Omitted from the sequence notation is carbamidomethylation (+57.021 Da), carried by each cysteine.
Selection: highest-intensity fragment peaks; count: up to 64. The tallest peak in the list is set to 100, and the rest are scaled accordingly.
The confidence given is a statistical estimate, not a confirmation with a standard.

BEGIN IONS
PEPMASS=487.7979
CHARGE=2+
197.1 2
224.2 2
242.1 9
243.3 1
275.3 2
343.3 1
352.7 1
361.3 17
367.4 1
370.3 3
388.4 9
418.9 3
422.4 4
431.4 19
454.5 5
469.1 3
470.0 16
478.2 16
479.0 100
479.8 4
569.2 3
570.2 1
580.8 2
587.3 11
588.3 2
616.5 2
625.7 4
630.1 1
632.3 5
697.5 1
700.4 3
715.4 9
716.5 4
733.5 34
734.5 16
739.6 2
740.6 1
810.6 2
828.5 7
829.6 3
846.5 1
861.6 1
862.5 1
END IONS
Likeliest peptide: IKTEDIKK (prob. 0.99)
PTMs: none | Intensity explained: 71% | Bonds covered: 6 of 7 | Precursor neutral mass: 973.581 Da | Order not fixed by the main ion series: E4-D5
Matched peaks:
mz,ion
242.1,b2
275.3,y2
370.3,y3-H2O
388.4,y3
422.4,y7-H2O++
431.4,y7++
479.0,precursor-H2O++
569.2,b5-H2O
587.3,b5
588.3,b5 13C
632.3,y5
700.4,b6
715.4,y6-H2O
733.5,y6
734.5,y6 13C
828.5,b7
829.6,b7 13C

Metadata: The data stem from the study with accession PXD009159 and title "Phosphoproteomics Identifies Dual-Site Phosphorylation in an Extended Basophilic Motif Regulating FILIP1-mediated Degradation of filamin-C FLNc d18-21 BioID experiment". organism=Mus musculus. The sample: strain: C2; material: myotubes; treatment: electrical pulse stimulation 4 h; time: differentiation day 4; extract: streptavidin pull-down of biotinylated proteins; mixed conditions: BirA* control, BirA*-FLNc d18-21 with biotin, BirA*-FLNc d18-21 without biotin. Digestion: trypsin. Spectra from LTQ Orbitrap Elite. Expect fragment mass errors of up to 0.5 m/z.